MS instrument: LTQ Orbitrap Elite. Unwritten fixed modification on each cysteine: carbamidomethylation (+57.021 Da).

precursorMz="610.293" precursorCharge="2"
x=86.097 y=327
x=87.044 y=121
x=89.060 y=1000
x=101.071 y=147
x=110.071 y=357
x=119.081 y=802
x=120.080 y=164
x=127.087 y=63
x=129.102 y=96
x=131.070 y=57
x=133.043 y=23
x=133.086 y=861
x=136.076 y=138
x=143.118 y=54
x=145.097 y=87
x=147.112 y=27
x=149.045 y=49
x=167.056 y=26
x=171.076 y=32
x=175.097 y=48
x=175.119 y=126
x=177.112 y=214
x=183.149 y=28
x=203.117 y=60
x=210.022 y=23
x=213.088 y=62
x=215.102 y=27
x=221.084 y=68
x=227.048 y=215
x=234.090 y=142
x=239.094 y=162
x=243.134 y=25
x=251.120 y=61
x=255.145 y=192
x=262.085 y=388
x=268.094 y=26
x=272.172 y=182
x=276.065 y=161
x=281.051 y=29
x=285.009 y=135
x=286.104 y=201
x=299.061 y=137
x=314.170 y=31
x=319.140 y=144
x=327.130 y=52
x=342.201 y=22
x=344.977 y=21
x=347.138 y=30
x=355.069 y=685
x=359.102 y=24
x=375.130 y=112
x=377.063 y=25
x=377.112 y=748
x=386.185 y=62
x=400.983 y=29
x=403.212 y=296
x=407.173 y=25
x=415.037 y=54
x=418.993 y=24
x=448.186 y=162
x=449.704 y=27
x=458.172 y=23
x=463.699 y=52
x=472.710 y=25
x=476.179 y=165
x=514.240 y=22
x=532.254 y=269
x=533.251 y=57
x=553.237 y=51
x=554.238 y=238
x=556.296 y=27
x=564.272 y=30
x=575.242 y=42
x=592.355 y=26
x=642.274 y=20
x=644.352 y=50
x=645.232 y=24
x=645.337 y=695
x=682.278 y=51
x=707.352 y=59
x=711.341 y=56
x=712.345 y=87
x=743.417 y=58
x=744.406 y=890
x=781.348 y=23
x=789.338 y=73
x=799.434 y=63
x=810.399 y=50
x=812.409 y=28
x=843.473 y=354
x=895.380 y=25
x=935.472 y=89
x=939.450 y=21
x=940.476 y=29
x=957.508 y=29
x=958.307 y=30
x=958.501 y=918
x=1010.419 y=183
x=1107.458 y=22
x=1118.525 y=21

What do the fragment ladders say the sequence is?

Precursor m/z 610.293, charge 2+, neutral mass 1218.571 Da.

y series (read from the C-terminus; start 19.018, water plus a proton):
y1 175.119: +156.101 = R
y2 272.172: +97.053 = P
y3 403.212: +131.040 = M
y4 532.254: +129.042 = possibly E
y5 645.337: +113.083 = L/I
y6 744.406: +99.069 = V
y7 843.473: +99.067 = V
y8 958.501: +115.028 = D
y9 1118.525: +160.024 = C(+57.02)
Whole peptide (MH+) minus the last y ion: 101.05 = T

Series: b; read from: N-terminus; start: a proton (1.007):
b2 262.085: +261.078 = maybe C(+57.02) + T, or M(+15.99) + N; order not shown
b3 377.112: +115.027 = D
b4 476.179: +99.067 = V

From these steps alone: TCDVVL{129.042}MPR. L stands for leucine or isoleucine, which have the same mass.

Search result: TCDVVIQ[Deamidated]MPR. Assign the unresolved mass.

The gap of 129.042 is Q[Deamidated], calculated 129.043.
The peptide's calculated mass is 1218.574 Da.

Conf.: 99%
Fragment annotation: 958.501 [y8] | 744.406 [y6] | 377.112 [b3] | 645.337 [y5] | 262.085 [b2] | 843.473 [y7] | 86.097 [imm. L/I] | 403.212 [y3] | 532.254 [y4] | 255.145 [y2-NH3] | 272.172 [y2] | 476.179 [b4] | 448.186 [a4] | 276.065 [int. CD] | 234.090 [a2] | 175.119 [y1] | 375.130 [int. CDV] | 386.185 [y3-NH3] | 533.251 [y4 isotope] | 314.170 [int. DVV] | 215.102 [int. DV] | 243.134 [int. IQ[Deamidated]] | 359.102 [b3-H2O] | 458.172 [b4-H2O] | 133.043 [imm. C(cam)] | 514.240 [y4-H2O] | 342.201 [int. VIQ[Deamidated]] | 1118.525 [y9]